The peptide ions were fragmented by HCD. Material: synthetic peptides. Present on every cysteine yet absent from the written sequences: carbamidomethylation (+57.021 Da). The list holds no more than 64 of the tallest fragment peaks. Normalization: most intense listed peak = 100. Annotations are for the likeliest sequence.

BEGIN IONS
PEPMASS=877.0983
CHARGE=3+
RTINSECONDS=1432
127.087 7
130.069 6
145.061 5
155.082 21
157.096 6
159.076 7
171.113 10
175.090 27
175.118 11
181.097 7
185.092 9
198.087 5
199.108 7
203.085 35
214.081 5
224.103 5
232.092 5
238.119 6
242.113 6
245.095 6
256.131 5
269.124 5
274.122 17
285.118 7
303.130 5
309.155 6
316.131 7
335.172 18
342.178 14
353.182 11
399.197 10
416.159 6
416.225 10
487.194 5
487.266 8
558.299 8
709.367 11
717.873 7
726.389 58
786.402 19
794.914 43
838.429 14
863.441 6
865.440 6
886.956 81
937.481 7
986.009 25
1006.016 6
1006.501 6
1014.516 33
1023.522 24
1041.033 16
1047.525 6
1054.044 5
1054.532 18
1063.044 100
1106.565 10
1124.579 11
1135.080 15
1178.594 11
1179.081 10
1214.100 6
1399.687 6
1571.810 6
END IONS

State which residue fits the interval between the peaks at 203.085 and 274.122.
Observed difference: 71.037. Matching residue: alanine (A). Residue mass: 71.037.

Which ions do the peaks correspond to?
127.09 internal PG-CO
145.06 internal SG
155.08 internal PG
157.10 internal SP-CO
159.08 internal AS
171.11 internal PT-CO
175.09 a2
175.12 y1
181.10 internal PT-H2O
185.09 internal SP
199.11 internal PT
203.09 b2
214.08 internal SGS-H2O
224.10 internal GSP-H2O
232.09 internal SGS
238.12 internal GPT-H2O
242.11 internal GSP
256.13 internal GPT
274.12 b3
303.13 internal ASGS
309.16 internal PGPG
342.18 y3-NH3
353.18 internal PGPT
399.20 y4-NH3
416.23 y4
487.19 b6-H2O
487.27 y5
558.30 y6
709.37 y8-NH3
717.87 y15 2+
726.39 y8
786.40 y17-NH3 2+
794.91 y17 2+
838.43 y18 2+
886.96 y19 2+
937.48 y20 2+
986.01 y21 2+
1006.50 y11-NH3
1014.52 y22 2+
1023.52 y11
1054.04 y23-H2O 2+
1054.53 y23-NH3 2+
1063.04 y23 2+
1106.57 y24 2+
1124.58 y12
1178.59 y26 2+
1214.10 y27 2+

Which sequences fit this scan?
MAASGSPGPTPSPGPGRTPAEPAAAGPSR
Chance of being right: 99%

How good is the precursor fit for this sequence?
We calculate m/z 877.0978, so the error is +0.6 ppm.

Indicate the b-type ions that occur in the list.
b2 and b3.